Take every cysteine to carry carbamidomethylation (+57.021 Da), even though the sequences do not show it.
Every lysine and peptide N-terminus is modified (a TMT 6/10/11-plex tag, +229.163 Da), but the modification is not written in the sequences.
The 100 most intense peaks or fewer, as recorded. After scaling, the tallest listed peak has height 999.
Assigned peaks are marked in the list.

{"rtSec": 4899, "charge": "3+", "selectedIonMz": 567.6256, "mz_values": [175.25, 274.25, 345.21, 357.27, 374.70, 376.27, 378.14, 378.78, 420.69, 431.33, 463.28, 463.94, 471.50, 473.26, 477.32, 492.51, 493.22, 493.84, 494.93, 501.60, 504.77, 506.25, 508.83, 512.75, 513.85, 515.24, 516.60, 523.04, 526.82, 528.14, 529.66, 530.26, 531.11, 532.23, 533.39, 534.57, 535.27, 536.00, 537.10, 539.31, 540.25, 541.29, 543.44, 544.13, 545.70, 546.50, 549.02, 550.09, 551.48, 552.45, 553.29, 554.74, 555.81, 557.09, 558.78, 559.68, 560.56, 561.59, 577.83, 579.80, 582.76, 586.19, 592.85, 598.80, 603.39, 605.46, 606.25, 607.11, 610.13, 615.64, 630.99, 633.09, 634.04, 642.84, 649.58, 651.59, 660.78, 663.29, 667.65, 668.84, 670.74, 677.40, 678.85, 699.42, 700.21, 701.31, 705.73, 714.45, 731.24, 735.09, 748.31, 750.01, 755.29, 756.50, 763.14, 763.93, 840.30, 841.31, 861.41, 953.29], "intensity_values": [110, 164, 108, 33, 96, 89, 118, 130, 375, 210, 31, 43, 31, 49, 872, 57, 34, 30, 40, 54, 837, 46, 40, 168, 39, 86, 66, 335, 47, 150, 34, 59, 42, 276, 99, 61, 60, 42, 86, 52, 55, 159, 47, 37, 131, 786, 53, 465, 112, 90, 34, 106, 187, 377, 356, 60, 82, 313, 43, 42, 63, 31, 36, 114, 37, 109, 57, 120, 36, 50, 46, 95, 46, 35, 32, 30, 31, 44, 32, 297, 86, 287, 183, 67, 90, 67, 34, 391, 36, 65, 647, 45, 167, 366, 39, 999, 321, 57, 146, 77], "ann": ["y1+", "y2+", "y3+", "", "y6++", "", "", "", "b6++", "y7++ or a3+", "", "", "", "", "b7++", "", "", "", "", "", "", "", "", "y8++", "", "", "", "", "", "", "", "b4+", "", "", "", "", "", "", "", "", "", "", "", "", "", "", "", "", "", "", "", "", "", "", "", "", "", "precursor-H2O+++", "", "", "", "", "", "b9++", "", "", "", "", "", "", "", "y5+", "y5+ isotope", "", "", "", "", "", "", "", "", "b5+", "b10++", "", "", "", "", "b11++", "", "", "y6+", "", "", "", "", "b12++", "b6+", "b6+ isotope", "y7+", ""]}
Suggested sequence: AGTAFYIDQCAVR, 0.99
Modified residues: only the fixed ones | Formula: C72[13C]4H118N19[15N]O22S | Calculated monoisotopic mass: 1699.8555 Da | Backbone bonds with an ion: 9 of 12 | Source protein: von Willebrand factor A domain-containing protein 8 (Vwa8, Q8CC88) | Species: Mus musculus | Residues whose order the peaks leave open: A1-A4

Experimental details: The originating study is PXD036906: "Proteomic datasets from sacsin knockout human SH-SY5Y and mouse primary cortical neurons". This sample is of Mus musculus origin. Cleaved with trypsin. Fragmentation technique: CID. MS2 resolution: low (0.5 m/z tolerance).